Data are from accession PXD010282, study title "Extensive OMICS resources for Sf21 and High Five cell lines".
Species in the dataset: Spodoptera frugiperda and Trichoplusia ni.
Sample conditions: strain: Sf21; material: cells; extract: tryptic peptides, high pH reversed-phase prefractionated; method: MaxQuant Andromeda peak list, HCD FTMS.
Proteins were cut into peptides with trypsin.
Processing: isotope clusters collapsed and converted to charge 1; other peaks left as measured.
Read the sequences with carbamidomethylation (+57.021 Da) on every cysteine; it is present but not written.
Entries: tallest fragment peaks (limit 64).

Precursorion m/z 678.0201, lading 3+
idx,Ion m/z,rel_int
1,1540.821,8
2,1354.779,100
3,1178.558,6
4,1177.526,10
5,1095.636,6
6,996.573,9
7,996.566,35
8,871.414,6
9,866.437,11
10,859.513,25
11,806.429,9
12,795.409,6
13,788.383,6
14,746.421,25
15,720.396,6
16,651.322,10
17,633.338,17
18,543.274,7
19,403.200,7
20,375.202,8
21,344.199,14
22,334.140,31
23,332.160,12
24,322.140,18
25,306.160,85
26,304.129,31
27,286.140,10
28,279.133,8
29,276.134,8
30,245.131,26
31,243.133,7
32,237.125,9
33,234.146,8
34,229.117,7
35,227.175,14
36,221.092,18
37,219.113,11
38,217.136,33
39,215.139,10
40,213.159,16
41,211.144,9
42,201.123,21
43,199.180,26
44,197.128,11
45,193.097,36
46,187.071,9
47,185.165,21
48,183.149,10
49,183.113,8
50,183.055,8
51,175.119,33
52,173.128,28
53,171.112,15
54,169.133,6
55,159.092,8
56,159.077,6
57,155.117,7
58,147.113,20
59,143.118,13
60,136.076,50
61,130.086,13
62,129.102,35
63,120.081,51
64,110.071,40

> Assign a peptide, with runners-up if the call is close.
{"GYTVATGGTEVHLILVDMR": "very strong"}

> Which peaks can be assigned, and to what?
110.071 imm. H, 136.076 imm. Y, 175.119 y1, 193.097 a2, 221.092 b2, 304.129 b3-H2O, 306.160 y2, 322.140 b3, 403.200 b4-H2O, 633.338 y5, 746.421 y6, 859.513 y7, 996.566 y8, 1095.636 y9, 1540.821 y14

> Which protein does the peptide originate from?
Serine hydroxymethyltransferase (SFRICE_011448, A0A2H1VSV0, Spodoptera frugiperda), residues 329 to 347.